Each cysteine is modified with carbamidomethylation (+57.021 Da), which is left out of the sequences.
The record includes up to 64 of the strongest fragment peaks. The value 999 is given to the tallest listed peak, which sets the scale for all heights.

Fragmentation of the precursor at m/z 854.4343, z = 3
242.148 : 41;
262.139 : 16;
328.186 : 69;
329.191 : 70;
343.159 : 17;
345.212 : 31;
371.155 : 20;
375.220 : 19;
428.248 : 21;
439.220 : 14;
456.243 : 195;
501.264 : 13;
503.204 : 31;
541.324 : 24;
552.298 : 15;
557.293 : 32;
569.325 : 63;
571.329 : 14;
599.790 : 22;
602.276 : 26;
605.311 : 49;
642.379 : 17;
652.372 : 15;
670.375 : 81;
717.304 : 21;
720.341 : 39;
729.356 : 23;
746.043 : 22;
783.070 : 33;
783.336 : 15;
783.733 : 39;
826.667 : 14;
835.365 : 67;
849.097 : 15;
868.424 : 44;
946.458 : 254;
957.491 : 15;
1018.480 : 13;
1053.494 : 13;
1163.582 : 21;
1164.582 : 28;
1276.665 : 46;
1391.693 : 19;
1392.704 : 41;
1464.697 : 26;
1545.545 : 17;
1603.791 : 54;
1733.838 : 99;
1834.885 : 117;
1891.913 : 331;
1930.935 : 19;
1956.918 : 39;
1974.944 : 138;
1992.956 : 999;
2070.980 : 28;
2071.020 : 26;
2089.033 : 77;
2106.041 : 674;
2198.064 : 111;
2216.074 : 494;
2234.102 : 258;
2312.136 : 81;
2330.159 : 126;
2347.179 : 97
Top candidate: DVLQITGTENVDISKLDDTEIDK (high, 99%)
Mods: none | Theoretical neutral mass: 2560.2756 Da | Precursor error: +2.1 ppm | Explained intensity: 83% | Cleavages seen: 16 of 22 | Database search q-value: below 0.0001 | Neutral mass: 2560.281 Da
Interpreted peaks:
| m/z | ion |
|---|---|
| 1992.956 | y18 |
| 2106.041 | y19 |
| 2216.074 | y20-H2O |
| 1891.913 | y17 |
| 2234.102 | y20 |
| 946.458 | y17^2 |
| 456.243 | b4 |
| 1974.944 | y18-H2O |
| 2330.159 | y21-NH3 |
| 1834.885 | y16 |
| 1733.838 | y15 |
| 2347.179 | y21 |
| 670.375 | b6 |
| 2089.033 | y19-NH3 |
| 328.186 | b3 |
| 835.365 | y7 |
| 569.325 | b5 |
| 605.311 | y5 |
| 1276.665 | y11 |
| 242.148 | int LQ |
| 720.341 | y6 |
| 783.070 | y21^3 |
| 1164.582 | y10+i |
| 1163.582 | y10 |
| 428.248 | a4 |
| 375.220 | y3 |
| 1391.693 | y12 |
| 343.159 | int ENV |
| 642.379 | a6 |
| 262.139 | y2 |
| 957.491 | b9 |
| 652.372 | b6-H2O |
| 552.298 | b5-NH3 |
| 439.220 | b4-NH3 |

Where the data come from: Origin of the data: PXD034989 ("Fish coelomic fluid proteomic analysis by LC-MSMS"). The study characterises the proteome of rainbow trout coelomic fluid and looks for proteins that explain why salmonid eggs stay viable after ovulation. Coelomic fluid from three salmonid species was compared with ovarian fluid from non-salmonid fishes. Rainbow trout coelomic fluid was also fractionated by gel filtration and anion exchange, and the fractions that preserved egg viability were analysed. Digestion: trypsin. What were the spectra measured on? timsTOF Pro.